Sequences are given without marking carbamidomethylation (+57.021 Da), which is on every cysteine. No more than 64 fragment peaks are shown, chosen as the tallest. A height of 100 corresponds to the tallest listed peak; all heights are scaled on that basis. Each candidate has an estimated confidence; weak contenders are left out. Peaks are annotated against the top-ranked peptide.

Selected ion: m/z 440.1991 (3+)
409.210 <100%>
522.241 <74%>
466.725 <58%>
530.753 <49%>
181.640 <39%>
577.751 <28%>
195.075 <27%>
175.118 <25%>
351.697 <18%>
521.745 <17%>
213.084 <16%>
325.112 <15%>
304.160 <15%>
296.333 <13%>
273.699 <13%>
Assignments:
y(1)	175.12
y(2)	304.16
y(5)²⁺	351.70
y(6)²⁺	409.21
y(7)²⁺	466.73
y(8)²⁺	530.75
y(8)-H2O²⁺	521.75
y(8)-NH3²⁺	522.24
Interpretation: EEQDDRELER
Reliability: 99%
Mods: none | Chemical formula: C51H83N17O24 | Error: -3.2 ppm | Intensity explained: 70% | Protein match: Suppressor of lethality of KEX2 GAS1 double null mutant protein 1 (SKG1, P36169) | Position in protein: 38-47 | Taxon: Saccharomyces cerevisiae

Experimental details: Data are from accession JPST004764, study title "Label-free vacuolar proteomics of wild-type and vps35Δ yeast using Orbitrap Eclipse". Sample: Saccharomyces cerevisiae. Recorded for this sample: strain: BY4741; material: isolated vacuoles; genotype: vps35 deletion; time: stationary phase. Digestion enzyme: trypsin. Instrument used: Orbitrap Eclipse. Fragmentation used: HCD.